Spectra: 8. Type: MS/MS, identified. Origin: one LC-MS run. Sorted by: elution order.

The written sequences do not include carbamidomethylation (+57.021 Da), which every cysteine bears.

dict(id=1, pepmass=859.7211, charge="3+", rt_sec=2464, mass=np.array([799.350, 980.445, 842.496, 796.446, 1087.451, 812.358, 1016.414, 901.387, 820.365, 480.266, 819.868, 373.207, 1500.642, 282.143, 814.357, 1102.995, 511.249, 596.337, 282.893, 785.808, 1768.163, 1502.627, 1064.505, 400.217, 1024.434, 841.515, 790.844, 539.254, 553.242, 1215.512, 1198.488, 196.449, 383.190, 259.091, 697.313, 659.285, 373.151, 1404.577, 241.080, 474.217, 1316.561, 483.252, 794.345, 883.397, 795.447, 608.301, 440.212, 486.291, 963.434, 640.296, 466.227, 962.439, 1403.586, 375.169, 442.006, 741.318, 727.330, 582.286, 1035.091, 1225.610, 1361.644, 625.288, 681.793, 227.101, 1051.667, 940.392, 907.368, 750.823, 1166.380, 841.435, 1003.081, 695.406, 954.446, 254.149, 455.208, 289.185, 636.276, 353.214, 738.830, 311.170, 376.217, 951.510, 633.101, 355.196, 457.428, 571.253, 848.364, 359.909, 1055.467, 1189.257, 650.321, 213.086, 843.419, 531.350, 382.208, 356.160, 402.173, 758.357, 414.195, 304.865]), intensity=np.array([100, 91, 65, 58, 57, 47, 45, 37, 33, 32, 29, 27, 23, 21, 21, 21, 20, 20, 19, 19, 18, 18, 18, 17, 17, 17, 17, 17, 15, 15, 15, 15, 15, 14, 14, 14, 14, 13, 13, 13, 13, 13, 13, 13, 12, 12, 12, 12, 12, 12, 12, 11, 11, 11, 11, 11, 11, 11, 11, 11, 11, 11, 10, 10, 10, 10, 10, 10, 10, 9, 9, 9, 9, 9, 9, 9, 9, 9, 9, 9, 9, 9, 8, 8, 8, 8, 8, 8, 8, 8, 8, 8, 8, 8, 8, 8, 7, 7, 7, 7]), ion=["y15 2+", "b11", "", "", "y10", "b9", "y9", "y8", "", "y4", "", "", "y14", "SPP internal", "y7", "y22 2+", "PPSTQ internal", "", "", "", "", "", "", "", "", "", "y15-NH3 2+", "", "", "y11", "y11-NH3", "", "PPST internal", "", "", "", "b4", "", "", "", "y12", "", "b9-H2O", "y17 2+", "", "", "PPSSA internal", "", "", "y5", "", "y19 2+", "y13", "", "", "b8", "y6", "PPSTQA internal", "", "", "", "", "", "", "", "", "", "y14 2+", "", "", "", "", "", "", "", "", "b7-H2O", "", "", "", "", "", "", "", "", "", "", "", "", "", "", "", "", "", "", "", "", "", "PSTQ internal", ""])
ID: PGMSPPSSAPAPPSTQADSSSCPHAR (firm)
Mods: only the fixed ones
Molecular formula: C105H165N33O39S2
Calculated mass: 2576.1384 Da
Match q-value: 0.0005
Species: Sparus aurata
Precursor neutral mass: 2576.141 Da

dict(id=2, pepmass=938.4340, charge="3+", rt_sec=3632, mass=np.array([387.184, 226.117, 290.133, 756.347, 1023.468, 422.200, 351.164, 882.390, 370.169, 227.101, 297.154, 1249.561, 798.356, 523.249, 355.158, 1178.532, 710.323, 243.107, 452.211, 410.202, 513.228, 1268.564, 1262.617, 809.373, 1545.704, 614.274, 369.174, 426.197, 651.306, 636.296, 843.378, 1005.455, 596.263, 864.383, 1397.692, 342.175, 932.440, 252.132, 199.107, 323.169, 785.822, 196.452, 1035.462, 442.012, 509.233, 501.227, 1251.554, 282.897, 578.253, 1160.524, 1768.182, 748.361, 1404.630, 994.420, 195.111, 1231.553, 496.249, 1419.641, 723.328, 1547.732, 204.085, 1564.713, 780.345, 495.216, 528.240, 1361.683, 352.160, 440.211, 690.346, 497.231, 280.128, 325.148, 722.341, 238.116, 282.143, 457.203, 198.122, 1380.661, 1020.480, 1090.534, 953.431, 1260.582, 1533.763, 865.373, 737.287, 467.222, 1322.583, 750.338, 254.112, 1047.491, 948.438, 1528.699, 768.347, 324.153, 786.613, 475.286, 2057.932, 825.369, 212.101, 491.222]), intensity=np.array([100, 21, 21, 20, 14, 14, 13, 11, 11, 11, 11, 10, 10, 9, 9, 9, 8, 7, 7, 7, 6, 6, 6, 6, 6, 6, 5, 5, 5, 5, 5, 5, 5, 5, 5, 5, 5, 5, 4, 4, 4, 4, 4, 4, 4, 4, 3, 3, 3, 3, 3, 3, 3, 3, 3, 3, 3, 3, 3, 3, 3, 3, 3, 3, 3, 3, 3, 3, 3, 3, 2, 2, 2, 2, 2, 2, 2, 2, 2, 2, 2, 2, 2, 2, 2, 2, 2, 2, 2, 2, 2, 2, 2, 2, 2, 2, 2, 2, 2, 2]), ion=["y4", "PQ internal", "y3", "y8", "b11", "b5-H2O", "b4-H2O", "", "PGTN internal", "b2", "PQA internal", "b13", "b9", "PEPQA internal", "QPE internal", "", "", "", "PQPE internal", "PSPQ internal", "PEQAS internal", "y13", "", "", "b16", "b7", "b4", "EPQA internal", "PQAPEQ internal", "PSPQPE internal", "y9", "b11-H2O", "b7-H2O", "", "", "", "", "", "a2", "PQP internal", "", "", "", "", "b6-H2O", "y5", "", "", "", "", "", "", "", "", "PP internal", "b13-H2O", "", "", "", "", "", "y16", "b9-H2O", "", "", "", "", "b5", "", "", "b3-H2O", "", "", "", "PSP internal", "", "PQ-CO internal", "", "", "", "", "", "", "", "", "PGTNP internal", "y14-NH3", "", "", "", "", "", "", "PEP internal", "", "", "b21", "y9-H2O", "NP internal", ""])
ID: EPAAASSPSPQPEPQAPEQASPGTNPPSS (good)
Mods: none
Molecular formula: C118H181N33O47
Calculated mass: 2812.2788 Da
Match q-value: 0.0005
Species: Sparus aurata
Precursor neutral mass: 2812.280 Da

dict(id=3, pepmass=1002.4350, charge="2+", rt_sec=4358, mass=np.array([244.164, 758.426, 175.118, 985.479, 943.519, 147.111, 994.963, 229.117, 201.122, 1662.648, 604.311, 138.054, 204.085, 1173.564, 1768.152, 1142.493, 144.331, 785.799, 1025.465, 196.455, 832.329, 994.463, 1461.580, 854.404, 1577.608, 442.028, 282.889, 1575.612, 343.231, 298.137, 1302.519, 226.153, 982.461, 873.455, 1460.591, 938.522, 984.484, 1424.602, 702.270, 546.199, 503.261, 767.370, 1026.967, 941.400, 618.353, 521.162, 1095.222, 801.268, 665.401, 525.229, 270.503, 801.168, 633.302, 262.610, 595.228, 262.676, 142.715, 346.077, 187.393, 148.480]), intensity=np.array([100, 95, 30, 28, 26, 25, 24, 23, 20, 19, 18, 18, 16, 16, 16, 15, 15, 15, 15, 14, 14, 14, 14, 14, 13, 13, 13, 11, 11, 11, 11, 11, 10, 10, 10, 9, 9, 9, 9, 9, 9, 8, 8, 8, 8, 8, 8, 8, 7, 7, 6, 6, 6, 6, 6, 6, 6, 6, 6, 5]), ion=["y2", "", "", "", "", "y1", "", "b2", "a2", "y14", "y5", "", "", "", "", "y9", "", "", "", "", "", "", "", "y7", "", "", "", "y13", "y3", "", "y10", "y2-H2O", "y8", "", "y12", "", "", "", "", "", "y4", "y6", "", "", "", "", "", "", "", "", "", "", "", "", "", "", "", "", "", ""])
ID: LDISN[+0.9840]GTCCQSYTCVPK (good)
Mods: deamidation on N5
Molecular formula: C81H130N22O31S3
Calculated mass: 2002.8434 Da
Species: Sparus aurata
Precursor neutral mass: 2002.855 Da

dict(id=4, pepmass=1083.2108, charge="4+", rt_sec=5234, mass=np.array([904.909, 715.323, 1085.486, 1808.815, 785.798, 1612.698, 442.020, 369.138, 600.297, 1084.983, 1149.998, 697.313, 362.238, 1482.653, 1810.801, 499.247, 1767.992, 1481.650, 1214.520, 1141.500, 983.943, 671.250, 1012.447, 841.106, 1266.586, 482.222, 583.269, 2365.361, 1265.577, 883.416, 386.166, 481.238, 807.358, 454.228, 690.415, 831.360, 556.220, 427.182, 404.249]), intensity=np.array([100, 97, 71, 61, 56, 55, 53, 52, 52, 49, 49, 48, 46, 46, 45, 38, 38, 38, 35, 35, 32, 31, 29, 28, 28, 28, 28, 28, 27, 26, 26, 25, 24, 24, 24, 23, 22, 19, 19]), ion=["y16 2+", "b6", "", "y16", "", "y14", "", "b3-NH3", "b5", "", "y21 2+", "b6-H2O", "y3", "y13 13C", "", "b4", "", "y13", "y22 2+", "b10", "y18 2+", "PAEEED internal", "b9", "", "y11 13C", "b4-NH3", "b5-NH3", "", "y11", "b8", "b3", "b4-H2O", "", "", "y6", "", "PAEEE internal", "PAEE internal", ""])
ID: QEQLTDPAEEEDEEEGAEMNSSAPVMSETEDDDSQISKK at M+2 (good)
Mods: none
Molecular formula: C172H271N45O81S2
Calculated mass: 4326.7911 Da
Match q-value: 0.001
Species: Sparus aurata
Precursor neutral mass: 4328.814 Da (M+2 peak)

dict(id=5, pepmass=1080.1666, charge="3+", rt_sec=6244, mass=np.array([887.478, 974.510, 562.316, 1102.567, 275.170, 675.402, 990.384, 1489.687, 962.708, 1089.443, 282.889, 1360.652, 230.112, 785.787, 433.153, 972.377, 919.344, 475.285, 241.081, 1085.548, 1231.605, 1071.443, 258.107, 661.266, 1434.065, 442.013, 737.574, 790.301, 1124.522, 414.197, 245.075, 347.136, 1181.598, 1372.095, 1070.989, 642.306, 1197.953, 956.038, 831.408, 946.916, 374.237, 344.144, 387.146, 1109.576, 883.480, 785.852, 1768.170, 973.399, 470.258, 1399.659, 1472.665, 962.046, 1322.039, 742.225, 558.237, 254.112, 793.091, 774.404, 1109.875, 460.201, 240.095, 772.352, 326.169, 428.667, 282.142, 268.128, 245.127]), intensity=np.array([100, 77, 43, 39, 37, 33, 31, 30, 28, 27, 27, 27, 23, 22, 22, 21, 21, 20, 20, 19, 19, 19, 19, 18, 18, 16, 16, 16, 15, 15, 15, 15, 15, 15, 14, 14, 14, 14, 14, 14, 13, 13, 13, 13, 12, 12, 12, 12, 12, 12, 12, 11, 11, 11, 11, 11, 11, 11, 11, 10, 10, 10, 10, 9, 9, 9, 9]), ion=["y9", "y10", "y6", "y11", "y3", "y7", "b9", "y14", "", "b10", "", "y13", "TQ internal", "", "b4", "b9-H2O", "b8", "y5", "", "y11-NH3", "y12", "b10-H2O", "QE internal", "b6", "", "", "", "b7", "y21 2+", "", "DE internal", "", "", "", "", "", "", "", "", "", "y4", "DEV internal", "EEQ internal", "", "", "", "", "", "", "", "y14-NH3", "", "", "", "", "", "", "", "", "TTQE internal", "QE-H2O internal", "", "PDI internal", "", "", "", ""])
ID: TSDEVEEEAVTTQETVEEEQSPDISTVGAK at M+1 (firm)
Mods: none
Molecular formula: C132H213N33O61
Calculated mass: 3236.4580 Da
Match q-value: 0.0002
Species: Sparus aurata
Precursor neutral mass: 3237.478 Da (M+1 peak)

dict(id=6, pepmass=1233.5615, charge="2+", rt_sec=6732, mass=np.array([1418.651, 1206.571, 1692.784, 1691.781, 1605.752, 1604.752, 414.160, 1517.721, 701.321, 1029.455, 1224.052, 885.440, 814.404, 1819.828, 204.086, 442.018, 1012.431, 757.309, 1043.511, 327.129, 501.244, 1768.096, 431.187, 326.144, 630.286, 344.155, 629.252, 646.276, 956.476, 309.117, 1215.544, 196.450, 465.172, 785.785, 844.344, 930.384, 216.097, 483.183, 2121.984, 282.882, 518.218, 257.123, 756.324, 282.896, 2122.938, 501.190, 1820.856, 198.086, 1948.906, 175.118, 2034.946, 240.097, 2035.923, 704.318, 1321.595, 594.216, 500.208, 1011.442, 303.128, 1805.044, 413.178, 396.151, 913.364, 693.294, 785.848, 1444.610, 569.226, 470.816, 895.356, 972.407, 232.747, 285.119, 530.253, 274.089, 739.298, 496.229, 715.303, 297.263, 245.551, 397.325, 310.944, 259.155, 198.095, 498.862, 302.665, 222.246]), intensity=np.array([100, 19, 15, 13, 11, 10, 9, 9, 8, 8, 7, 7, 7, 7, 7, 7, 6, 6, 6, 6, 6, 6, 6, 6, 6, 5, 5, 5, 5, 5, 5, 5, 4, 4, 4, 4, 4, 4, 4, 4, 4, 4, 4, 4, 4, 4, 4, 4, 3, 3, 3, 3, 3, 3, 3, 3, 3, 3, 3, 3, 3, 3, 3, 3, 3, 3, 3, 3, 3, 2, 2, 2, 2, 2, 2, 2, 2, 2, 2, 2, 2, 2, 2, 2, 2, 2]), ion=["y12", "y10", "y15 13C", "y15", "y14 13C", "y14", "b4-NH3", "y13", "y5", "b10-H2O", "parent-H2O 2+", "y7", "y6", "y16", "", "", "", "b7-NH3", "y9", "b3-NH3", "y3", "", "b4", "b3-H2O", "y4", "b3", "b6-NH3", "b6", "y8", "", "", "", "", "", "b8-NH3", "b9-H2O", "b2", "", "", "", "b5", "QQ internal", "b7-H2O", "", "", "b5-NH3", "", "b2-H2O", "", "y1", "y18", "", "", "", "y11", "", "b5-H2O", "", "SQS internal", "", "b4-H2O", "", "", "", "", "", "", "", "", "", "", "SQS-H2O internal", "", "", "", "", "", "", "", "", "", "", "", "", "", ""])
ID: QSQSSQQSSVPDYSAALAEYYR at M+1 (good)
Mods: none
Molecular formula: C105H157N29O40
Calculated mass: 2464.1143 Da
Species: Sparus aurata
Precursor neutral mass: 2465.108 Da (M+1 peak)

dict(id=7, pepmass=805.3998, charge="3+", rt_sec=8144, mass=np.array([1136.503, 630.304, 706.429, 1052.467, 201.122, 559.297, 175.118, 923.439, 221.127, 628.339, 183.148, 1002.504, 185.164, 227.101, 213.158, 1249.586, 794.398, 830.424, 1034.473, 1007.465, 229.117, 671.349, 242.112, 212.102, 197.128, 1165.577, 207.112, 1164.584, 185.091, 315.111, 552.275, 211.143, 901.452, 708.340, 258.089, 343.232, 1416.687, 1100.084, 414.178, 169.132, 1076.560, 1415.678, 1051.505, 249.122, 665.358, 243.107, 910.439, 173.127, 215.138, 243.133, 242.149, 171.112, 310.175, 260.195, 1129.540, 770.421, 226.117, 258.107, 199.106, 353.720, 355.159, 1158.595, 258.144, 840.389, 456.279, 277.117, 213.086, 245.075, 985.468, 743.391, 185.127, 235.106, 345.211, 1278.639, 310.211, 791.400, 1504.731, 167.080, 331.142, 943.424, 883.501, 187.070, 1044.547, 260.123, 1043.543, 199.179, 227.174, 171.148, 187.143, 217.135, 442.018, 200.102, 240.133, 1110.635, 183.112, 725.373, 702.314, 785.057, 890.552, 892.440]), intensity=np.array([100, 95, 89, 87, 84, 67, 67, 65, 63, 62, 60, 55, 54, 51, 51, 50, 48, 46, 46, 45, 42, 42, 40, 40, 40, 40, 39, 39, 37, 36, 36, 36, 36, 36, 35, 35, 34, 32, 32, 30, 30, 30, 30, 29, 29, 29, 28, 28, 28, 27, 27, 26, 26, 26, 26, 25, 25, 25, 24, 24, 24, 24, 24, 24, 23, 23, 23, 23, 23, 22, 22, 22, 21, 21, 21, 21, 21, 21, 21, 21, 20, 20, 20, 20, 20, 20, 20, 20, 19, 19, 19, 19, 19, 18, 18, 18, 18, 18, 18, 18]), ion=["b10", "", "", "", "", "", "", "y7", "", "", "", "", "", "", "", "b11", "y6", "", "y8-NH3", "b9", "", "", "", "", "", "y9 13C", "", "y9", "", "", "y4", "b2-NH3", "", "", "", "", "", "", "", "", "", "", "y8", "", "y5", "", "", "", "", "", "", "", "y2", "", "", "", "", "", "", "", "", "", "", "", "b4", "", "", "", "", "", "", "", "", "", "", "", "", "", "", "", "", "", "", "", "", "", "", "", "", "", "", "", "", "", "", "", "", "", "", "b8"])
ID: KVEVYSDADEILQEEINQYK at M+1 (firm)
Mods: none
Molecular formula: C106H165N25O39
Calculated mass: 2412.1697 Da
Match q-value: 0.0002
Species: Sparus aurata
Precursor neutral mass: 2413.178 Da (M+1 peak)

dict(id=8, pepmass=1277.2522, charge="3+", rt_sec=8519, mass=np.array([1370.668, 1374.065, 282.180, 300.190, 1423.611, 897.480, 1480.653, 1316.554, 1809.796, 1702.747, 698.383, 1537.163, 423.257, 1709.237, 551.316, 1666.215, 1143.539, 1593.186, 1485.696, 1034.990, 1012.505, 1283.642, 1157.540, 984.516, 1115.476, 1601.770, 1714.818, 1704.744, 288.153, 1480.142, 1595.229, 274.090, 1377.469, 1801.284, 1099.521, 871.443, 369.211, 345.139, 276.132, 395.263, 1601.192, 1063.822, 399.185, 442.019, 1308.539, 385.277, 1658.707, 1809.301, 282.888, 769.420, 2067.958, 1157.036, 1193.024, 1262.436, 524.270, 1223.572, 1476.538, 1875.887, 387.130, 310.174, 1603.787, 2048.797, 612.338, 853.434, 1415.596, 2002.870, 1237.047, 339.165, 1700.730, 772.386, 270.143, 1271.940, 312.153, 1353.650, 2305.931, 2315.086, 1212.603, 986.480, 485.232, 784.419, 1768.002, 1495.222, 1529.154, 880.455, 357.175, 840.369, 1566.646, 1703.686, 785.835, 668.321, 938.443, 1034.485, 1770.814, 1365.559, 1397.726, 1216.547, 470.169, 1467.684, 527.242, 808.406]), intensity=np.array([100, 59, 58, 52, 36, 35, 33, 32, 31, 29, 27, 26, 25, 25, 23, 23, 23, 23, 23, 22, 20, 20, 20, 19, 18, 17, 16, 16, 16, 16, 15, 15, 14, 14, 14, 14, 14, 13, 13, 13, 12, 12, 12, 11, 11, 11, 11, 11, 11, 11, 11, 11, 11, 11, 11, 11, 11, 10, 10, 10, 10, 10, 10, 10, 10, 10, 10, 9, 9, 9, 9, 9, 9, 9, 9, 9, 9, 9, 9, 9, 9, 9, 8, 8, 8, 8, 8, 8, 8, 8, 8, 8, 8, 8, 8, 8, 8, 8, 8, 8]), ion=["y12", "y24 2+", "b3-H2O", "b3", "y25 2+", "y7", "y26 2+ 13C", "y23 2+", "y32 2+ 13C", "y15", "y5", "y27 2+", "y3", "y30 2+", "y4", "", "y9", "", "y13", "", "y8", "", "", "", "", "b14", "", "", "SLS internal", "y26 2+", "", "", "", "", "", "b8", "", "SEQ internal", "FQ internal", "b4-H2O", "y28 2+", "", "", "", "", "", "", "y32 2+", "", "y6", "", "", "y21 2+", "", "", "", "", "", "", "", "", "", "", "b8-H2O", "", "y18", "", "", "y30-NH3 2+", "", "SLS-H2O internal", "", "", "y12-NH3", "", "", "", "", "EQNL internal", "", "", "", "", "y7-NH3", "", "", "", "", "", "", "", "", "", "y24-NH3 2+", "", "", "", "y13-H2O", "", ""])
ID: LVSLSEQNLVDCSRPEGNEGCN[+0.9840]GGLMDQAFQYIK (firm)
Mods: deamidation on N22
Molecular formula: C160H253N45O58S3
Calculated mass: 3828.7393 Da
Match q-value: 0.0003
Precursor neutral mass: 3828.735 Da

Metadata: The sample was sourced from Sparus aurata. Recorded for this sample: material: skin mucus; treatment: hypoxia. Proteins were cut into peptides with trypsin. These spectra were measured on Q Exactive.